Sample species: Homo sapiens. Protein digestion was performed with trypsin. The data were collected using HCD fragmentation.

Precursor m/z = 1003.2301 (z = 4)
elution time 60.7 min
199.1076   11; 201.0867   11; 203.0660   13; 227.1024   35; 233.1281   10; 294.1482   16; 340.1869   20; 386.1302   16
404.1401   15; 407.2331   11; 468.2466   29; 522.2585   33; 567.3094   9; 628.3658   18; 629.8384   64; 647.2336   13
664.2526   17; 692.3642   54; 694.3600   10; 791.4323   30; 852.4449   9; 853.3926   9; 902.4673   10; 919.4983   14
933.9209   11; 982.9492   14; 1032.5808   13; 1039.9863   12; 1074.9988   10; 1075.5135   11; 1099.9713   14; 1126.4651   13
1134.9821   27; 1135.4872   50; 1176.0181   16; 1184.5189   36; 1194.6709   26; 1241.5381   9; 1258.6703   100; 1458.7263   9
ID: DSSNPYPNFNFNISHQGDYAVLAAEPELQVGIDIM(+15.99)K
Match confidence: strong, 90%
Molecular formula: C178H265N45O59S
Monoisotopic mass: 4008.8840 Da
Intensity explained: 84%
Bond coverage: 14 of 35
Protein's organism: Homo sapiens
Matched peaks: int EP-CO 199.11 | int AE 201.09 | b2 203.07 | int EP 227.10 | y2 294.15 | int PEL 340.19 | b4-H2O 386.13 | b4 404.14 | y3 407.23 | int PELQ 468.25 | y4 522.26 | int PELQV 567.31 | y6-CH4SO 628.37 | y11²⁺ 629.84 | b6-NH3 647.23 | b6 664.25 | y6 692.36 | y12²⁺ 694.36 | y7 791.43 | y8-NH3 902.47 | y8 919.50 | y9 1032.58 | b20-NH3²⁺ 1126.47 | b20²⁺ 1134.98 | b20²⁺ isotope 1135.49 | b21²⁺ 1184.52 | y11-CH4SO 1194.67 | y11 1258.67